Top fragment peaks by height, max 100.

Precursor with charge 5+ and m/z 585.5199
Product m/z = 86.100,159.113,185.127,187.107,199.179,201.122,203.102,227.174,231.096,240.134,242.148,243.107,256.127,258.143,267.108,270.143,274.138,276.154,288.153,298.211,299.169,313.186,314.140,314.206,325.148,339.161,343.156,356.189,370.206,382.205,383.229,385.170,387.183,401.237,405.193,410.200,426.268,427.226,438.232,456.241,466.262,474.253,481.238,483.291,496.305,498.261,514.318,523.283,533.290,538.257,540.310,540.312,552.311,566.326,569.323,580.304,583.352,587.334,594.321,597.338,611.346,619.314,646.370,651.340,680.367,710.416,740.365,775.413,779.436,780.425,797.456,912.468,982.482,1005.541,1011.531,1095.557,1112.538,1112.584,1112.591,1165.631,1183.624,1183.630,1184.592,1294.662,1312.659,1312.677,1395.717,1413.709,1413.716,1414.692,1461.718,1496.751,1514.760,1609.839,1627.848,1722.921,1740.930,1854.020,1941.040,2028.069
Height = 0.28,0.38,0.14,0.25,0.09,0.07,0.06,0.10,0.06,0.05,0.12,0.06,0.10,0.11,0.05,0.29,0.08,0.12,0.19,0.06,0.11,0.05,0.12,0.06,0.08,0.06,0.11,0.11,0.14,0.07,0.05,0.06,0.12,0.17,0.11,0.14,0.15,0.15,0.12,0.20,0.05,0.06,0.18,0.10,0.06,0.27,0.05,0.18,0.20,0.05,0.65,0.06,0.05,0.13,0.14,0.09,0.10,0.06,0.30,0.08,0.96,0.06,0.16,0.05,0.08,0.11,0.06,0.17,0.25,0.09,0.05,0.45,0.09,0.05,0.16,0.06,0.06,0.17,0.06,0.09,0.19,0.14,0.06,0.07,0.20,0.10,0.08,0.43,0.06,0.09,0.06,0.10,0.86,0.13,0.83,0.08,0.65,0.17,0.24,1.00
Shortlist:
* IALQNAVSVSSLLLTTEATVHEIKEEK (confidence 99%)
Modified residues: none | Chemical formula: C128H219N33O44 | Precursor error: -9.6 ppm | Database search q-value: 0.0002 | Protein: Chaperonin GroEL (groEL, P42383) | Residues: 499-525 | Order taken from the database: I1-A2, E26-K27
Peak labels:
276.154 y2
405.193 y3
203.102 y3²⁺
533.290 y4
646.370 y5
775.413 y6
912.468 y7
1011.531 y8
1112.591 y9
1183.630 y10
1312.677 y11
438.232 y11³⁺
1413.716 y12
1514.760 y13
1627.848 y14
1740.930 y15
1854.020 y16
1941.040 y17
2028.069 y18
185.127 b2
298.211 b3
426.268 b4
540.312 b5
611.346 b6
710.416 b7
797.456 b8
258.143 y2-H2O
387.183 y3-H2O
1095.557 y9-NH3
1294.662 y11-H2O
1395.717 y12-H2O
1496.751 y13-H2O
1609.839 y14-H2O
1722.921 y15-H2O
1005.541 y18-H2O²⁺
523.283 b5-NH3
594.321 b6-NH3
779.436 b8-H2O
780.425 b8-NH3
583.352 a6
159.113 VS-CO internal
187.107 VS internal
199.179 LL-CO internal
201.122 SL internal
227.174 LL internal
231.096 TE internal
242.148 LQ internal
243.107 QN internal
256.127 SVS-H2O internal
267.108 HE internal
270.143 SSL-H2O internal
274.138 SVS internal
288.153 SSL internal
313.186 ALQ internal
314.206 SLL internal
356.189 LQN internal
401.237 SSLL internal
427.226 ALQN internal

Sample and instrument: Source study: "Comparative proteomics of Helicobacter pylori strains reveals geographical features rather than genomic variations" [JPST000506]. For digestion, trypsin was used.